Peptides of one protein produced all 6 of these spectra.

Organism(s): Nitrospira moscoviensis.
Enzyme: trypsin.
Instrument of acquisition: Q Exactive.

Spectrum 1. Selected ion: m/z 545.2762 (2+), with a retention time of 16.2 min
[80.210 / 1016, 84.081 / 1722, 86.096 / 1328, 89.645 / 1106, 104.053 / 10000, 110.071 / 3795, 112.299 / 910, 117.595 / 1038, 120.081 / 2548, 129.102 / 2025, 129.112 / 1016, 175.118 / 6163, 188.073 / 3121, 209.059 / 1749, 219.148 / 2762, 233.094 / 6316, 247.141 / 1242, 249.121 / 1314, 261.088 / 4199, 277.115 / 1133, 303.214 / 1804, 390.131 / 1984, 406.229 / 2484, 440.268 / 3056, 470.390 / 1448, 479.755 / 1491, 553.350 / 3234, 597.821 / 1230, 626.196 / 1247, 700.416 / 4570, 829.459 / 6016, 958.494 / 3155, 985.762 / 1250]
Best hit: MEEFLHKR - confident
Interpreted peaks:
mz,ion
104.053,M immonium
233.094,a2
175.118,y1
829.459,y6
700.416,y5
261.088,b2
110.071,H immonium
553.350,y4
958.494,y7
440.268,y3
120.081,F immonium
406.229,y6-H2O(2+)
390.131,b3
303.214,y2
84.081,K-NH3 immonium
479.755,y7(2+)
86.096,L/I immonium
249.121,int. EF-CO
277.115,int. EF
129.112,R immonium

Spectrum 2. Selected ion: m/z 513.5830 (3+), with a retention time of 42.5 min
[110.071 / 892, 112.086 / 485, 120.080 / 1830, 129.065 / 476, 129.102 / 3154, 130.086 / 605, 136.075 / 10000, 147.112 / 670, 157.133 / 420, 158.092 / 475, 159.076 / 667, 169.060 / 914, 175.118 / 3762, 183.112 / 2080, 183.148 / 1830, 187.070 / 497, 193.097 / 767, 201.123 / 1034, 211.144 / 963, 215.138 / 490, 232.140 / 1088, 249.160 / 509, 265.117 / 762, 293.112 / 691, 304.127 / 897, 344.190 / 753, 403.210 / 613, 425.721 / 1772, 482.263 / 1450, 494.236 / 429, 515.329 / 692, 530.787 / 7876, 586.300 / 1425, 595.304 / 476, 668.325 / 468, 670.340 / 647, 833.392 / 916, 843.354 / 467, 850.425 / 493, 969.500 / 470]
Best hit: EGYEPLYGARPMR - confident
Interpreted peaks:
mz,ion
136.075,Y immonium
530.787,y9(2+)
175.118,y1
183.148,int. PL-CO
425.721,y7(2+)
482.263,y8(2+)
586.300,y10-H2O(2+)
211.144,int. PL
833.392,y7-NH3
169.060,b2-H2O
265.117,int. YE-CO
344.190,y6(2+)
293.112,int. YE
159.076,a2
670.340,y6-NH3
403.210,y3
187.070,b2
850.425,y7
112.086,R-NH3 immonium
595.304,y10(2+)
129.065,int. GA
158.092,y1-NH3
668.325,y11-NH3(2+)

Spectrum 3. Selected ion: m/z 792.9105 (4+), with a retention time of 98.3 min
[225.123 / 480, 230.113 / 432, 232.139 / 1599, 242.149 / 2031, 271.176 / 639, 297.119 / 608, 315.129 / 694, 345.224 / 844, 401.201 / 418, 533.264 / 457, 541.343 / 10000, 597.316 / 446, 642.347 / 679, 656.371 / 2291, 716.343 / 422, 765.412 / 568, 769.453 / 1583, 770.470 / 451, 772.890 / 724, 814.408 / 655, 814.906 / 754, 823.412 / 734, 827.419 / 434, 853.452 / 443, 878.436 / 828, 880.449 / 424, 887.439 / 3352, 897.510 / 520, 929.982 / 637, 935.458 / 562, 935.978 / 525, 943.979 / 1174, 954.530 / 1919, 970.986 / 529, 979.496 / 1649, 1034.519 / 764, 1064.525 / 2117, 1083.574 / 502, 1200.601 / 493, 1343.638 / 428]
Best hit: KSNTPALDEFGRDLTQLAQEGQLDPVIGR - confident
Interpreted peaks:
mz,ion
541.343,y5
887.439,b16(2+)
656.371,y6
242.149,int. QL
954.530,y9
979.496,b18(2+)
232.139,y2
769.453,y7
943.979,b17(2+)
345.224,y3
878.436,b16-H2O(2+)
1034.519,b19-H2O(2+)
814.906,b15-NH3(2+)
823.412,b15(2+)
772.890,b14(2+)
315.129,int. QEG
814.408,b15-H2O(2+)
271.176,y5(2+)
297.119,int. QEG-H2O
935.458,b17-NH3(2+)
970.986,b18-NH3(2+)
897.510,y8
1083.574,y10
1200.601,b22(2+)
597.316,y11-H2O(2+)
827.419,b8
230.113,int. TQ
716.343,b13(2+)

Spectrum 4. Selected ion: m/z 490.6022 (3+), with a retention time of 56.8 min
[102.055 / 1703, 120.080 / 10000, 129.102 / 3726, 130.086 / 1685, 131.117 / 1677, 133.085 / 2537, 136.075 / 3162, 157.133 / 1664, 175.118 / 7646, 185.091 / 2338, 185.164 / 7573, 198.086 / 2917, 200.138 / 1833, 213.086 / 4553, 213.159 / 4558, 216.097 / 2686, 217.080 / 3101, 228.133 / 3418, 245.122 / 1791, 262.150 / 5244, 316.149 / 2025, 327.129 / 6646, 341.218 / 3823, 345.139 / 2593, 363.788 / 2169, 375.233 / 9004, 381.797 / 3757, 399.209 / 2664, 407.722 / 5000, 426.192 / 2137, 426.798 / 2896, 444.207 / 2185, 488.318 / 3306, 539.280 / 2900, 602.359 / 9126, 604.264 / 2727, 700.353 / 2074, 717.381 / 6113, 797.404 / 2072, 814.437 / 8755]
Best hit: IVQSEVPDNLLSR - confident
Interpreted peaks:
mz,ion
602.359,y5
375.233,y3
814.437,y7
175.118,y1
185.164,a2
327.129,int. PDN
717.381,y6
262.150,y2
407.722,y7(2+)
213.159,b2
213.086,int. PD
341.218,b3
228.133,int. VQ
488.318,y4
217.080,int. SE
198.086,int. QS-H2O
539.280,b5-H2O
216.097,int. QS
399.209,y7-NH3(2+)
345.139,int. QSE
185.091,int. PD-CO
444.207,int. VQSE
700.353,y6-NH3
797.404,y7-NH3
316.149,int. SEV
200.138,int. VQ-CO
245.122,y2-NH3
102.055,E immonium

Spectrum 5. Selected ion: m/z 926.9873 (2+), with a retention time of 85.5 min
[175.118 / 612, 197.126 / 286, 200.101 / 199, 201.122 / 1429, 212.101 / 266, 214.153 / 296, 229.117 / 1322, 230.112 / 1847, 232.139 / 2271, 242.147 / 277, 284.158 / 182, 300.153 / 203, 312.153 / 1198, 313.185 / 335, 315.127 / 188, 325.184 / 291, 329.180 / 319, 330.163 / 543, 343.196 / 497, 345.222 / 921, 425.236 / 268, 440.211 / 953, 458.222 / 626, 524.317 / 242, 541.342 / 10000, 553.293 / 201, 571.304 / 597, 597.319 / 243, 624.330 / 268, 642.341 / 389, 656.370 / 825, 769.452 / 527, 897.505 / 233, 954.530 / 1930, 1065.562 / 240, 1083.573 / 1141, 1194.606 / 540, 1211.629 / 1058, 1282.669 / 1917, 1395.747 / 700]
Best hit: DLTQLAQEGQLDPVIGR - confident
Interpreted peaks:
mz,ion
541.342,y5
232.139,y2
954.530,y9
1282.669,y12
230.112,int. TQ
201.122,a2
229.117,b2
312.153,b3-H2O
1083.573,y10
1211.629,y11
440.211,b4-H2O
345.222,y3
656.370,y6
1395.747,y13
458.222,b4
175.118,y1
571.304,b5
330.163,b3
1194.606,y11-NH3
769.452,y7
343.196,int. LTQ
642.341,b6
313.185,int. QLA
214.153,int. QL-CO
325.184,int. LTQ-H2O
197.126,int. PV
242.147,int. QL
425.236,int. LDPV
624.330,b6-H2O
212.101,int. TQ-H2O
597.319,y11-H2O(2+)
524.317,y5-NH3
1065.562,y10-H2O
897.505,y8
553.293,b5-H2O
200.101,int. AQ
315.127,int. QEG

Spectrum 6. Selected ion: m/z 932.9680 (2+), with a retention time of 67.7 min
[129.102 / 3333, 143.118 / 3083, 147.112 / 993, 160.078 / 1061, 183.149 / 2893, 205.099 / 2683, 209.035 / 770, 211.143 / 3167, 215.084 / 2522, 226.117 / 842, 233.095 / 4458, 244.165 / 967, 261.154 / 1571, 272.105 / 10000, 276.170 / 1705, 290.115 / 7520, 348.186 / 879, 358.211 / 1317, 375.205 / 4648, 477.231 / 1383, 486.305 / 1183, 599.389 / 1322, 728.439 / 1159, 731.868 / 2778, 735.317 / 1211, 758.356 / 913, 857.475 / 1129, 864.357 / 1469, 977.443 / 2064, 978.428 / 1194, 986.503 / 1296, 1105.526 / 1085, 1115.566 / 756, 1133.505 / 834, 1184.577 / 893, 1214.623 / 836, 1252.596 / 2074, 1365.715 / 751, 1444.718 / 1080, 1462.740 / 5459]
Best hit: MTGIPLFKLEEEESNK - confident
Interpreted peaks:
mz,ion
272.105,b3-H2O
290.115,b3
1462.740,y12
233.095,b2
129.102,y1-H2O
211.143,int. IP
183.149,int. IP-CO
731.868,y12(2+)
205.099,a2
215.084,b2-H2O
1252.596,y10
977.443,y8
276.170,int. FK
261.154,y2
864.357,y7
477.231,y4
599.389,int. PLFKL
358.211,int. PLF
735.317,y6
486.305,int. PLFK
1105.526,y9
1444.718,y12-H2O
147.112,y1
348.186,y3
1365.715,y11

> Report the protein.
Negative regulator of genetic competence ClpC/MecB (clpC, A0A0K2GD33).

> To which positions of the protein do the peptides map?
KSNTPALDEFGRDLTQLAQEGQLDPVIGR (154-182), DLTQLAQEGQLDPVIGR (166-182), IVQSEVPDNLLSR (222-234), MTGIPLFKLEEEESNK (480-495), MEEFLHKR (499-506), EGYEPLYGARPMR (750-762).

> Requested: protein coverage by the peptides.
79 of 808 residues; coverage 10%.